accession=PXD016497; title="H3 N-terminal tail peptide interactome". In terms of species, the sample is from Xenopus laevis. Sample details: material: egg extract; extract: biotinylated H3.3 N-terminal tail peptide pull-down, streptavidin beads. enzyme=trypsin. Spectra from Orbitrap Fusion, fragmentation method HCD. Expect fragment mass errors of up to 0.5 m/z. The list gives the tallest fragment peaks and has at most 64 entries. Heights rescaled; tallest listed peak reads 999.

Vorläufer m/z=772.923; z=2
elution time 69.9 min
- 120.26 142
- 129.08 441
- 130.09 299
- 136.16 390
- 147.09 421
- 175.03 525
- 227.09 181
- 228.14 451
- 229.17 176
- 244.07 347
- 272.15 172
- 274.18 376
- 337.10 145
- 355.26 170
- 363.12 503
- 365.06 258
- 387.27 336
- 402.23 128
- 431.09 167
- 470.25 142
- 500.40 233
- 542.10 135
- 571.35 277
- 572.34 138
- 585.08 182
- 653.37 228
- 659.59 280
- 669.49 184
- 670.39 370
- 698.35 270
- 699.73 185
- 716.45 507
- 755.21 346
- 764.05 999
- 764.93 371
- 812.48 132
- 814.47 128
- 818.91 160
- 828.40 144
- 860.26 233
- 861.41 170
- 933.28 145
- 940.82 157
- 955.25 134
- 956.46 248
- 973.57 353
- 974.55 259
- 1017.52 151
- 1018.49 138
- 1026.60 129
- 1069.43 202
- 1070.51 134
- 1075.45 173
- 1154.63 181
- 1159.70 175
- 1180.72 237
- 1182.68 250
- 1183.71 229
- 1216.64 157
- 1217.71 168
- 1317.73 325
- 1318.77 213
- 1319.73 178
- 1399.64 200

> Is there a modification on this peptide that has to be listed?
Nope.

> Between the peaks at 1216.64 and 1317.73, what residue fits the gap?
The two peaks differ by 101.09; this matches threonine (T), residue mass 101.05.

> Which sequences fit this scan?
INTGWLDRLISEK
Probability correct: 0.99

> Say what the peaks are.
{"764.05": "precursor-H2O 2+", "716.45": "y12 2+", "363.12": "y3", "228.14": "b2", "129.08": "y1-H2O", "147.09": "y1", "973.57": "y8", "1317.73": "y11", "659.59": "y11 2+", "571.35": "y5-H2O or y9-H2O 2+", "974.55": "y8 isotope", "1182.68": "b10", "956.46": "b8", "1183.71": "b10 isotope", "1318.77": "y11 isotope", "1154.63": "a10", "1159.70": "y9", "1216.64": "y10"}

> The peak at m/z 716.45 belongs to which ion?
Ion: y12 2+. m/z: 716.45. Corresponds to the last 12 residues (NTGWLDRLISEK), charge 2+.

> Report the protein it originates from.
acetyl-CoA carboxylase (acaca.S, A0A1L8H7I7), residues 608 to 620.